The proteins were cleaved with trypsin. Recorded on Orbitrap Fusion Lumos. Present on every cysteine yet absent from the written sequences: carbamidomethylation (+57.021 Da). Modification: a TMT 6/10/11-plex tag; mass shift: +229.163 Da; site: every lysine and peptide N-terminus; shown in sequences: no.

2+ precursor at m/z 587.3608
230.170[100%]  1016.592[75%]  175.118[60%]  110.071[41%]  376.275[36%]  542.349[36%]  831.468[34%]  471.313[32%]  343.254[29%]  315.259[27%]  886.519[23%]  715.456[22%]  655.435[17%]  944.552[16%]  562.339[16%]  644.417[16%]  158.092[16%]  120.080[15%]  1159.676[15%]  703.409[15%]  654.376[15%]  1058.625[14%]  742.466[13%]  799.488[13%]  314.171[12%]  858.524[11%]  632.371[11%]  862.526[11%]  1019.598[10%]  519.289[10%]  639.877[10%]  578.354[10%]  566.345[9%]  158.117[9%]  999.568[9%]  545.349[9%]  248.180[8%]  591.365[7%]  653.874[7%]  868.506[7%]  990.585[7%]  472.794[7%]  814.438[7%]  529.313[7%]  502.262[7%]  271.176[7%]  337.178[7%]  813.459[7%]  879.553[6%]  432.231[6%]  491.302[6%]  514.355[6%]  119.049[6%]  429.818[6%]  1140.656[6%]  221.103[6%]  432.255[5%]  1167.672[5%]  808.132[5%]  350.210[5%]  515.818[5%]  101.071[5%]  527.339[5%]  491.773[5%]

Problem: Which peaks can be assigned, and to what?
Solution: 175.118 -> y1, 432.255 -> y4, 519.289 -> y5, 632.371 -> y6, 703.409 -> y7, 831.468 -> y8, 343.254 -> b1, 471.313 -> b2, 542.349 -> b3, 655.435 -> b4, 742.466 -> b5, 799.488 -> b6, 886.519 -> b7, 158.092 -> y1-NH3, 271.176 -> y2-NH3, 502.262 -> y5-NH3, 813.459 -> y8-H2O, 814.438 -> y8-NH3, 868.506 -> b7-H2O, 315.259 -> a1, 514.355 -> a3, 858.524 -> a7, 578.354 -> prec-H2O^2+, 101.071 -> Q immonium, 230.170 -> tag ion

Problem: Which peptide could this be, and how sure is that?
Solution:
1. IQALSGSLR (prob. 0.99)

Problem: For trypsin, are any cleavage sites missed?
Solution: The peptide contains none.

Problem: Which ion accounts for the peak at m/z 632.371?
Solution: The ion at m/z 632.371 is y6, corresponding to the last 6 residues (LSGSLR), charge 1+.